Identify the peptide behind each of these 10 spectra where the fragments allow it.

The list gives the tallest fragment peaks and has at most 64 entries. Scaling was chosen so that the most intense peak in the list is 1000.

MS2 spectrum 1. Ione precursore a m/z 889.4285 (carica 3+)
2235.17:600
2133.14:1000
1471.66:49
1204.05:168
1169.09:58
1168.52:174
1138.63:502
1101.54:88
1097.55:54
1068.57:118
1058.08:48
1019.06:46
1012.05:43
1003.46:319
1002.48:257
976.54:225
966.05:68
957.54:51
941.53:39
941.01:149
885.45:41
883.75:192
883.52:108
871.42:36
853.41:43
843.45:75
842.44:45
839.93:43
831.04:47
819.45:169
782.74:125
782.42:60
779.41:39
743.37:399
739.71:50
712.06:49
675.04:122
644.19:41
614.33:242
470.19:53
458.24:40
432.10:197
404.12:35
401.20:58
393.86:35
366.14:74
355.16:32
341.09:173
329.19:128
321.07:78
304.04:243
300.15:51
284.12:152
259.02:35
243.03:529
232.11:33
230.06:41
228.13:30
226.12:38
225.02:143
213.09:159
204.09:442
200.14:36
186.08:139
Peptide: C[+39.9949]C[+57.0215]QPDAADKASVLEPGRPASAGNALK
P(correct): 40%
Next best: something unlisted (prob. 60%)
Marked peaks:
1138.63 y12
819.45 y17^2
883.52 y18^2
941.01 y19^2
976.54 y20^2
1012.05 y21^2
2235.17 y23
304.04 b2
432.10 b3
644.19 b5
1168.52 b23^2
1204.05 b24^2
883.75 p-17^3
284.12 int PDA
355.16 int PDAA
470.19 int PDAAD

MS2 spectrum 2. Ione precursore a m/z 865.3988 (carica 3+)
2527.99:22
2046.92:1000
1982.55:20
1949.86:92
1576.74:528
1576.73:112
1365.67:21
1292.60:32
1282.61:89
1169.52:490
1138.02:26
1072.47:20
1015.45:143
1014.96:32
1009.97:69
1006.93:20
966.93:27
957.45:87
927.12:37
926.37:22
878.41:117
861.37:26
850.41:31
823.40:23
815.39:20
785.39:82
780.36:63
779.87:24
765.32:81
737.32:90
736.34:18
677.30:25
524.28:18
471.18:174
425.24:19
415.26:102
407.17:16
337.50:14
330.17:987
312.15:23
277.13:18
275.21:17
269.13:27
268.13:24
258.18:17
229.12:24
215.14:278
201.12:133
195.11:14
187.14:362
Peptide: QLSC[+57.0215]VANQNGSQADC[+57.0215]ELGNPFKR picked at isotope +1
P(correct): 40%
Next best: QLSC[+57.0215]VANQN[+0.9840]GSQADC[+57.0215]ELGNPFKR (prob. 5%); something unlisted (prob. 55%)
Deamidation and a 13C precursor both add about 1 Da.
Marked peaks, assuming the first:
1015.45 b9
1072.47 b10
312.15 b3-17

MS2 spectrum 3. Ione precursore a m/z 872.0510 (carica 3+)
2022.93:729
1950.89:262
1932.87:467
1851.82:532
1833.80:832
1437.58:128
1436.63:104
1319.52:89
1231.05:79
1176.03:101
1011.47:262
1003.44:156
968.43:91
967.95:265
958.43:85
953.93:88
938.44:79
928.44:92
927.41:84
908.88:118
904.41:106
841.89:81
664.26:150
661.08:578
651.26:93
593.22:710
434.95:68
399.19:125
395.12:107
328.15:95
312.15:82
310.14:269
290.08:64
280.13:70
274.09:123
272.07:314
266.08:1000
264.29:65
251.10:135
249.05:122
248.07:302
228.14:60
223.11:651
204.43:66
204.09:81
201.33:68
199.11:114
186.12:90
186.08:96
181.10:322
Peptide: SYSC[+57.0215]QVTHEGSTVEK[+57.0215]TVAPTEC[+57.0215]S
P(correct): 20%
Next best: SYSC[+57.0215]QVTHEGSTVE[+57.0215]KTVAPTEC[+57.0215]S (prob. 10%); SYSC[+57.0215]QVTH[+57.0215]EGSTVEKTVAPTEC[+57.0215]S (prob. 5%); something unlisted (prob. 65%)
The site of the modification is ambiguous.
Marked peaks, assuming the first:
266.08 y2
395.12 y3
593.22 y5
664.26 y6
251.10 b2
1851.82 b16
1950.89 b17
1011.47 b18^2
248.07 y2-18
1319.52 b12-18
1833.80 b16-18
1932.87 b17-18
223.11 a2
310.14 a3
181.10 int PT-18
199.11 int PT
228.14 int QV
272.07 int EC[+57.0215]-18
290.08 int EC[+57.0215]
328.15 int PTE
399.19 int APTE

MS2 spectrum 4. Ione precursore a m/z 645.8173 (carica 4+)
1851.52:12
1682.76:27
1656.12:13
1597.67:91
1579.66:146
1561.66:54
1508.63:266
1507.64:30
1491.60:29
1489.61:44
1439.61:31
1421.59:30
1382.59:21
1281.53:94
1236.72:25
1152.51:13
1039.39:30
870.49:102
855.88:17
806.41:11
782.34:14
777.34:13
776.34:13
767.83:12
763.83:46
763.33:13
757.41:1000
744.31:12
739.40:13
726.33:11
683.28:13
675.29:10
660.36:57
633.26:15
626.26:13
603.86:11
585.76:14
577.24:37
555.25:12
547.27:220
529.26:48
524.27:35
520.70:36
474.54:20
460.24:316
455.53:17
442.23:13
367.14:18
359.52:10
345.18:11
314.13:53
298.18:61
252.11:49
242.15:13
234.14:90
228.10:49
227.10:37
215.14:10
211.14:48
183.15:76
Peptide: HNDGKEEN[+0.9840]DIQTGSALLPLSPESK
P(correct): 90%
Mods: deamidation on N8; Share of listed intensity explained: 85%
Marked peaks:
234.14 y2
460.24 y4
547.27 y5
660.36 y6
757.41 y7
870.49 y8
252.11 b2
367.14 b3
520.70 b9^2
577.24 b10^2
1281.53 b11
1382.59 b12
1439.61 b13
763.83 b14^2
1597.67 b15
855.88 b16^2
345.18 y3-18
442.23 y4-18
529.26 y5-18
739.40 y7-18
683.28 b12-17^2
1421.59 b13-18
1508.63 b14-18
1579.66 b15-18
183.15 int LP-28
211.14 int LP
227.10 int PE
242.15 int IQ
298.18 int PLS
314.13 int SPE
524.27 int PLSPE

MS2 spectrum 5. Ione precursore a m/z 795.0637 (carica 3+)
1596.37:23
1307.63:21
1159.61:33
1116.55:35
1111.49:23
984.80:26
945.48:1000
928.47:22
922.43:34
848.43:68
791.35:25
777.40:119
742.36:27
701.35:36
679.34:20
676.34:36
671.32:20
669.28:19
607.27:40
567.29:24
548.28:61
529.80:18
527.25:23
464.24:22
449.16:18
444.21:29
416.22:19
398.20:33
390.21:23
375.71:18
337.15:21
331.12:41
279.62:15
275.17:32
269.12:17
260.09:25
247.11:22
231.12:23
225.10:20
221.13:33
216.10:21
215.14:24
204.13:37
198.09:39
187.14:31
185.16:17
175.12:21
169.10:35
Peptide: ASGDLYTTSSQLTLPATQC[+57.0215]LAGK
P(correct): 99%
Mods: carbamidomethylation on C19; Share of listed intensity explained: 75%
Marked peaks:
204.13 y2
275.17 y3
548.28 y5
676.34 y6
777.40 y7
848.43 y8
945.48 y9
1159.61 y11
216.10 b3
331.12 b4
444.21 b5
607.27 b6
1111.49 b11
464.24 y9-18^2
198.09 b3-18
416.22 a5
169.10 int PA
187.14 int LT-28
215.14 int LT
260.09 int SGD
398.20 int PATQ
671.32 int PATQC[+57.0215]L

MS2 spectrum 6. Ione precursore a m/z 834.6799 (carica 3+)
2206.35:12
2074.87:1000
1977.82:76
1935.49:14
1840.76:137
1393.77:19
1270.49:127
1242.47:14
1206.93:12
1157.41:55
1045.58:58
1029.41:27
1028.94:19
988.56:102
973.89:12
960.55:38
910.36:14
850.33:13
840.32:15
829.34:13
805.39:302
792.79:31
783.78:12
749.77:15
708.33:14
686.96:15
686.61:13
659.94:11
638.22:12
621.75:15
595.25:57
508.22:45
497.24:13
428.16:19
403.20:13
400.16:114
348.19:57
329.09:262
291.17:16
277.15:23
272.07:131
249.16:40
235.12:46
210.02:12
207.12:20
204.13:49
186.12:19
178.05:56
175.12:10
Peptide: C[+39.9949]GAGVPHC[+57.0215]ERDDC[+57.0215]SLPLSC[+57.0215]GSGK
P(correct): 70%
Next best: something unlisted (prob. 30%)
Marked peaks:
204.13 y2
291.17 y3
348.19 y4
508.22 y5
595.25 y6
708.33 y7
805.39 y8
403.20 y8^2
1840.76 y16
1977.82 y17
2074.87 y18
272.07 b3
329.09 b4
428.16 b5
792.79 b14^2
186.12 y2-18
1028.94 y18-18^2
783.78 b14-18^2
840.32 b15-18^2
400.16 a5
207.12 int PH-28
235.12 int PH

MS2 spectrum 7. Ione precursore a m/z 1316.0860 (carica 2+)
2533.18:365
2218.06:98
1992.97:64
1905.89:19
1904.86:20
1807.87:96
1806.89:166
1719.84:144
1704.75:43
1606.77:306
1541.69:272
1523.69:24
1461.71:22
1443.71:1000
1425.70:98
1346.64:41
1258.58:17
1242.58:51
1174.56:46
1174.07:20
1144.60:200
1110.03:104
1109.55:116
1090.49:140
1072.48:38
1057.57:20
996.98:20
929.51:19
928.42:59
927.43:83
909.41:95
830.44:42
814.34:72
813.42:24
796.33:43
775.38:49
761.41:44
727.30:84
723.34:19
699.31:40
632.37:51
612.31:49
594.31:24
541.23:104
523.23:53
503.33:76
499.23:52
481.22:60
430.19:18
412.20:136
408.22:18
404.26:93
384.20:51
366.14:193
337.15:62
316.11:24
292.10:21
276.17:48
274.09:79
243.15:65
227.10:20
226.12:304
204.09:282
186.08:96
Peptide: ADEPQWSLYPSDSQVS[+79.9663]EEVKTR
P(correct): 99%
Mods: phosphorylation on S16; Share of listed intensity explained: 71%
Marked peaks:
276.17 y2
404.26 y3
503.33 y4
632.37 y5
761.41 y6
928.42 y7
1242.58 y10
1541.69 y13
1704.75 y14
909.41 y15^2
1904.86 y16
316.11 b3
541.23 b5
727.30 b6
814.34 b7
927.43 b8
1090.49 b9
830.44 y7-98
929.51 y8-98
1057.57 y9-98
1144.60 y10-98
1346.64 y12-98
1443.71 y13-98
1523.69 y13-18
1606.77 y14-98
1719.84 y15-98
1806.89 y16-98
1992.97 y17-98
996.98 y17-98^2
2218.06 y19-98
1109.55 y19-98^2
1174.07 y20-98^2
796.33 b7-18
1072.48 b9-18
699.31 a6
226.12 int PQ
227.10 int EP
412.20 int PQW
430.19 int DSQV
499.23 int PQWS
612.31 int PQWSL
775.38 int PQWSLY

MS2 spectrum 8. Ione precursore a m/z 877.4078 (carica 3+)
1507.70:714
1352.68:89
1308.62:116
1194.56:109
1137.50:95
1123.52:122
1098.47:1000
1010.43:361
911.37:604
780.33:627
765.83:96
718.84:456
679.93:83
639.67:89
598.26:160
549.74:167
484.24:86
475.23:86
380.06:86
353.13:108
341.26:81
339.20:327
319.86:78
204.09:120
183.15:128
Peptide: C[+57.0215]YPH[+57.0215]PGSELPLQALVMGEGTC[+57.0215]EK
P(correct): 25%
Next best: C[+57.0215]YPHPGSE[+57.0215]LPLQALVMGEGTC[+57.0215]EK (prob. 10%); something unlisted (prob. 65%)
The site of the modification is ambiguous.
Marked peaks, assuming the first:
780.33 y7
911.37 y8
1010.43 y9
1123.52 y10
1194.56 y11
1098.47 b9
549.74 b9^2
598.26 b10^2
1308.62 b11
718.84 b12^2
1507.70 b13
339.20 int PLQ
484.24 int PGSEL

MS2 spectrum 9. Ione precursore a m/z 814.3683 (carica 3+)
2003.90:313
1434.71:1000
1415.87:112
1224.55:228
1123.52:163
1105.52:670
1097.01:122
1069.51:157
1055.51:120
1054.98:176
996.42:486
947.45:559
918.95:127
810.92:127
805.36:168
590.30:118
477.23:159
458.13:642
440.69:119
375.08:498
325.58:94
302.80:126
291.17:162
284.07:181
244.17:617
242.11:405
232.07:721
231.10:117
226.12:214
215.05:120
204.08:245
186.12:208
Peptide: AC[+57.0215]TSQGC[+57.0215]GK[+57.0215]PITEESSTLGEGSK
P(correct): 40%
Next best: something unlisted (prob. 60%)
Marked peaks:
291.17 y3
477.23 y5
590.30 y6
1123.52 y11
1224.55 y12
1434.71 y14
918.95 y17^2
947.45 y18^2
1054.98 y20^2
1105.52 y21^2
232.07 b2
1097.01 y21-17^2
2003.90 b19-18
204.08 a2
231.10 int TE

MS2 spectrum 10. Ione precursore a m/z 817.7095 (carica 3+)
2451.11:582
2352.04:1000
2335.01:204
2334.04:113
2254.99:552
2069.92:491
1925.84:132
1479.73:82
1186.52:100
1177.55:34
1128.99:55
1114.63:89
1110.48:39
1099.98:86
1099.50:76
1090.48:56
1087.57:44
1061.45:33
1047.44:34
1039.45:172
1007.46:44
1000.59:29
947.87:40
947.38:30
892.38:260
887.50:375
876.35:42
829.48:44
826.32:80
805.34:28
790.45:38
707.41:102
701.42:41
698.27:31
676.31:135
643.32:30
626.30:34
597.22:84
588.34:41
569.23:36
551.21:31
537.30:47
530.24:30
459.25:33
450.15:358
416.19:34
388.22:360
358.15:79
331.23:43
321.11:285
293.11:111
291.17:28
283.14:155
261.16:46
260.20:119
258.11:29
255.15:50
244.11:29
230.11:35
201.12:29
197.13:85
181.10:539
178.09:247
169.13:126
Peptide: VPGQGSSEDDLQEEEQIEQAIK with a sodium ion in place of a proton (+21.982 Da); the site is not settled
P(correct): 90%
Marked peaks:
260.20 y2
331.23 y3
588.34 y5
701.42 y6
829.48 y7
1087.57 y9
1479.73 y12
1925.84 y16
2069.92 y18
1099.50 y19^2
2254.99 y20
2352.04 y21
197.13 b2
1090.48 y19-18^2
2334.04 y21-18
2335.01 y21-17
169.13 a2
2451.11 p
283.14 int PGQ

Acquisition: Organism: Homo sapiens. For digestion, trypsin was used. What were the spectra measured on? Q Exactive. The peak lists were processed by MaxQuant, which moves fragments of known charge to their 1+ m/z.